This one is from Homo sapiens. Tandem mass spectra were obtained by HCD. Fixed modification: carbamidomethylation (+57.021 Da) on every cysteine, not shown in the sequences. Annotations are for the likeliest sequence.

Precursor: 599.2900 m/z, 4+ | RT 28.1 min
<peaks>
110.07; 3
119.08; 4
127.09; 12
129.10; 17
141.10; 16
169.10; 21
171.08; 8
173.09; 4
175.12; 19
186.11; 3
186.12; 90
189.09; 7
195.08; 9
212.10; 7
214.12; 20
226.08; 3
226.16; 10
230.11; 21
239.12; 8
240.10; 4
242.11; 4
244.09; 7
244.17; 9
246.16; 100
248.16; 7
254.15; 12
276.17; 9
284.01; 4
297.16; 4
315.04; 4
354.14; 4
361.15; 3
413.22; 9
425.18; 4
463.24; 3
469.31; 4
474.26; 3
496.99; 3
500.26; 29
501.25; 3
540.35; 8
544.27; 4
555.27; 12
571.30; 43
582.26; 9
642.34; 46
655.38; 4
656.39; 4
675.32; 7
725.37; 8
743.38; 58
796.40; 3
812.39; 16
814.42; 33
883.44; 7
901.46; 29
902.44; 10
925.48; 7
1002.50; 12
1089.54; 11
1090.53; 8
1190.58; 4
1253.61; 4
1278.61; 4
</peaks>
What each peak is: 175.12 is y1; 276.17 is y2; 413.22 is y3; 500.26 is y4; 571.30 is y5; 642.34 is y6; 743.38 is y7; 814.42 is y8; 901.46 is y9; 1002.50 is y10; 1089.54 is y11; 1190.58 is y12; 242.11 is y4-NH3(2+); 725.37 is y7-H2O; 796.40 is y8-H2O; 883.44 is y9-H2O; 212.10 is internal AAS-H2O; 230.11 is internal AAS; 110.07 is imm H
Best match: NNPHGLREAQSTSTSATAASHTR (high)
Molecular formula: C95H156N36O37; Precursor error: -5.1 ppm; Bond coverage: 12 of 22; From protein: Melanoma-associated antigen B10 (MAGEB10, Q96LZ2); Protein positions: 59-81; Species: Homo sapiens; Order not fixed by the main ion series: N1-S11